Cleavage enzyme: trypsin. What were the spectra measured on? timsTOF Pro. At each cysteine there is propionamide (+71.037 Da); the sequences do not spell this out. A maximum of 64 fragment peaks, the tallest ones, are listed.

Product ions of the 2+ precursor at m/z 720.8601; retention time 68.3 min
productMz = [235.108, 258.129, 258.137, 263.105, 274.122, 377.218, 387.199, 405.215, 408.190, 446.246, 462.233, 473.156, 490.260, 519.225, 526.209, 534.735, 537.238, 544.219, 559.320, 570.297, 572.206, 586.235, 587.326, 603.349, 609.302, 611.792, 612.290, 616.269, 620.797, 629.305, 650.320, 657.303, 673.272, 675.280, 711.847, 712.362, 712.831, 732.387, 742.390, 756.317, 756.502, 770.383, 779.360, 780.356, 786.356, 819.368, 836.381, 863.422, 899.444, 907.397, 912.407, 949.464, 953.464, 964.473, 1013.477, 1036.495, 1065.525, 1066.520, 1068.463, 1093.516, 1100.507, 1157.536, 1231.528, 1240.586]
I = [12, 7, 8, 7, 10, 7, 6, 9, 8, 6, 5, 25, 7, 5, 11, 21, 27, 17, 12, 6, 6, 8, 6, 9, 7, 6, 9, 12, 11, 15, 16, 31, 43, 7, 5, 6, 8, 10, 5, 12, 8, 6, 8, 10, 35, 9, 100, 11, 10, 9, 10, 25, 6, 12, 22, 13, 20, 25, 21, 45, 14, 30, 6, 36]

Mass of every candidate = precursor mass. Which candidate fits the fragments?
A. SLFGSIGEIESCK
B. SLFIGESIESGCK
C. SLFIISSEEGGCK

The answer is A.

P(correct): 99%
Annotation:
- y3+, 408.190
- y4+, 537.238
- y5+, 650.320
- y6+, 779.360
- y7+, 836.381
- y8+, 949.464
- y9+, 1036.495
- y10+, 1093.516
- y11+, 1240.586
- y11++, 620.797
- b4+, 405.215
- y4-H2O+, 519.225
- y11-H2O++, 611.792
- b4-H2O+, 387.199
- a4+, 377.218
- precursor-H2O++, 711.847
- y11-H2O++ isotope, 612.290